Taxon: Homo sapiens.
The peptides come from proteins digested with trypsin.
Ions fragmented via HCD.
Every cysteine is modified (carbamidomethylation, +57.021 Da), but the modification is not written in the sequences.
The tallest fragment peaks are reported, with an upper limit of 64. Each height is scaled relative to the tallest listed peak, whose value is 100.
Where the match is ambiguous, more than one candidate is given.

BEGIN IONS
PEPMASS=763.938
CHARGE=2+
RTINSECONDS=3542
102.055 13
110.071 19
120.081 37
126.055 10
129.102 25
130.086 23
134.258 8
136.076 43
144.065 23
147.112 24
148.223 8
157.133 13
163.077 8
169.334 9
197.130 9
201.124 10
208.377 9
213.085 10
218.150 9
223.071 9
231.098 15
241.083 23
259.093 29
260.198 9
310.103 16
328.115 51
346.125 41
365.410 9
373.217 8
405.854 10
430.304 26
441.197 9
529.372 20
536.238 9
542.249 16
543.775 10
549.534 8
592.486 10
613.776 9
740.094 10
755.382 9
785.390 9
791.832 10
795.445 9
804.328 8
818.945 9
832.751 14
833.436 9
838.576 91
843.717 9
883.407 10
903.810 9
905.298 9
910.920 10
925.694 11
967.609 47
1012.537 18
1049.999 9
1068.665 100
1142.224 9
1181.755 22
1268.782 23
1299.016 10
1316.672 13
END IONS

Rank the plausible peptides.
1) (ac)-ESSLTEPVIVGLLK, 99%

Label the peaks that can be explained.
102.055 [imm. E], 129.102 [y1-H2O], 130.086 [y1-NH3], 144.065 [a1], 147.112 [y1], 197.130 [int(PV)], 201.124 [int(SL)], 231.098 [a2], 241.083 [b2-H2O], 259.093 [b2], 260.198 [y2], 328.115 [b3-H2O], 346.125 [b3], 430.304 [y4], 441.197 [b4-H2O], 529.372 [y5], 542.249 [b5-H2O], 838.576 [y8], 967.609 [y9], 1068.665 [y10], 1181.755 [y11], 1268.782 [y12]

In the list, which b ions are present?
b2 and b3.

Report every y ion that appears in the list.
y1, y2, y4, y5, y8, y9, y10, y11 and y12.

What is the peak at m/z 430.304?
Peak m/z 430.304 -> y4: the last 4 residues (GLLK), charge 1+.